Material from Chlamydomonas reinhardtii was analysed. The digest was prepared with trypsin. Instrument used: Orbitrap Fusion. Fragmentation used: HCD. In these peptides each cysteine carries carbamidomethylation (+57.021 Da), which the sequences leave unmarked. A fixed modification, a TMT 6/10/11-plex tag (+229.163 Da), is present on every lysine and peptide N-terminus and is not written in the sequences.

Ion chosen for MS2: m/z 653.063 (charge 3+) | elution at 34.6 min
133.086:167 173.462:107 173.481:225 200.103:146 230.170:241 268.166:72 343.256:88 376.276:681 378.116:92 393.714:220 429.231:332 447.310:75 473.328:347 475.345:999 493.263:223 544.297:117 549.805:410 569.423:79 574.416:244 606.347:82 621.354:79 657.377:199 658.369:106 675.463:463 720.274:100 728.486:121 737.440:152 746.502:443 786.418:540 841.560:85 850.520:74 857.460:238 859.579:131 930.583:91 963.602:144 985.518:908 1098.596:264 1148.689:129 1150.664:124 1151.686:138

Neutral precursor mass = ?
Neutral mass: 1956.167 Da; formula: (m/z − 1.00728) × 3.

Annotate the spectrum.
y2 475.345, b7 985.518, y1 376.276, b5 786.418, y4 675.463, y5 746.502, b8 1098.596, y3 574.416, tag ion 230.170, b6 857.460, b4 657.377, int(AQ) 200.103, y6 859.579, y5-H2O 728.486, b3 544.297, y6-H2O 841.560

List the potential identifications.
EQGLEAQLLATVVK (confident, 99%)

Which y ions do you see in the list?
y1, y2, y3, y4, y5 and y6.